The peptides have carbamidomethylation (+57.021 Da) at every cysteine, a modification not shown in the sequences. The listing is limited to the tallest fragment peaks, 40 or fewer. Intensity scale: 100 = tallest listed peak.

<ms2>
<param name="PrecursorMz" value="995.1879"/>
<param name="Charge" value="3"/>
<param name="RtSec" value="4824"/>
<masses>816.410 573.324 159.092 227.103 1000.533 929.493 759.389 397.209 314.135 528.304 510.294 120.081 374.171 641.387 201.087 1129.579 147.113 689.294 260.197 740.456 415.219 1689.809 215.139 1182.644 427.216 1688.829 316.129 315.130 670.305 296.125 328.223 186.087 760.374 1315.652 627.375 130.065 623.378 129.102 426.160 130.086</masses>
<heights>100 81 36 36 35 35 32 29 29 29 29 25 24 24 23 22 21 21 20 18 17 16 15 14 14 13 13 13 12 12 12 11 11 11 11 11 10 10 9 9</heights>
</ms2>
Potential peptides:
* AEITLLVQGQELPEFWEALGGEPSEIK - 0.99
Formula: C136H211N31O44 | Theoretical neutral mass: 2982.5226 Da | Mass error: +6.4 ppm | Explained intensity: 92% | Species: Homo sapiens | Neutral mass: 2982.542 Da
Peak annotations:
- 120.081: imm. F
- 129.102: y(1)-H2O
- 130.086: y(1)-NH3
- 147.113: y(1)
- 159.092: imm. W
- 186.087: internal-QG
- 201.087: b(2)
- 215.139: internal-IT
- 227.103: internal-PE
- 260.197: y(2)
- 296.125: internal-EPS-H2O
- 314.135: internal-EPS
- 315.130: internal-GQE
- 316.129: internal-WE
- 328.223: internal-ITL
- 374.171: internal-PEF
- 397.209: b(4)-H2O
- 415.219: b(4)
- 427.216: internal-PSEI
- 510.294: b(5)-H2O
- 528.304: b(5)
- 573.324: y(5)
- 623.378: b(6)-H2O
- 641.387: b(6)
- 689.294: internal-PEFWE
- 740.456: b(7)
- 759.389: y(7)
- 816.410: y(8)
- 929.493: y(9)
- 1000.533: y(10)
- 1129.579: y(11)
- 1182.644: b(11)
- 1315.652: y(12)
- 1688.829: y(15)

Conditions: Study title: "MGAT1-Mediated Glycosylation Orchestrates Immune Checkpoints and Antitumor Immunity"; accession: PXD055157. Species: Homo sapiens. The sample: strain: MDA-MB-468; material: cell lysate; extract: anti-Flag immunopurification, on-bead digest. Protein cleavage by trypsin. For these measurements the instrument was Q Exactive Plus and fragmentation was done by HCD.